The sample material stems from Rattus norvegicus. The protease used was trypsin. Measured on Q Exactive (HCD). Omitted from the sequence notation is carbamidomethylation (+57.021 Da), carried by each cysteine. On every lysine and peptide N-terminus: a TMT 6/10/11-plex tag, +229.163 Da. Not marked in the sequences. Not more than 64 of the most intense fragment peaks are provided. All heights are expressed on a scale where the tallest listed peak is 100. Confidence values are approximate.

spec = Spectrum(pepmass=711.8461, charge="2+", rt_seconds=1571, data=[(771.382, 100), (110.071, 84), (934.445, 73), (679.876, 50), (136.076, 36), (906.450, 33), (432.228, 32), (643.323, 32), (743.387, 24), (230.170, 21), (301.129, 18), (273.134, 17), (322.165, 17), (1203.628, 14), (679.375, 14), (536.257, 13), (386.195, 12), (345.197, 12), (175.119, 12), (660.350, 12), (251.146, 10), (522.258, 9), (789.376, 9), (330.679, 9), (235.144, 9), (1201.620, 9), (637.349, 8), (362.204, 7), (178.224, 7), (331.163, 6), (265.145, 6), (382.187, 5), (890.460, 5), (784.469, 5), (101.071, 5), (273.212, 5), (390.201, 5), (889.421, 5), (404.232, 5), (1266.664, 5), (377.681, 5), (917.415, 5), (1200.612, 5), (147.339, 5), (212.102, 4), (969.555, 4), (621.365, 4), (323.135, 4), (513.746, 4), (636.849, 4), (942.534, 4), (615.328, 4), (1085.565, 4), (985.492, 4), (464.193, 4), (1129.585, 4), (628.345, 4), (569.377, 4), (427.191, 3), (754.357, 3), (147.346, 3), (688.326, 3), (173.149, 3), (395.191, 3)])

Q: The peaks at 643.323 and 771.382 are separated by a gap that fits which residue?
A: Here the gap is 128.059, a match for glutamine (Q) with its residue mass of 128.059.

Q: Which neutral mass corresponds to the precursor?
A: From (m/z − 1.00728) × 2 we get 1421.678 Da.

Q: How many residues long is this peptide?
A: Residue count: 10.

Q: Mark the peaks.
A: 345.20 b1 +D; 432.23 b2 +S; 643.32 b4 +PN; 771.38 b5 +Q; 934.45 b6 +Y; 536.26 b7(2+) +H; 754.36 b5-NH3; 917.42 b6-NH3; 404.23 a2; 615.33 a4; 743.39 a5; 906.45 a6; 212.10 internal PN; 273.13 internal YH-CO; 301.13 internal YH; 427.19 internal SPNQ; 464.19 internal YHY; 101.07 Imm-Q; 110.07 Imm-H; 136.08 Imm-Y; 230.17 intact tag

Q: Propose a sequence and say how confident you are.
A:
1. DSPNQYHYVA, probability 98%

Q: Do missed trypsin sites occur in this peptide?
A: None were missed.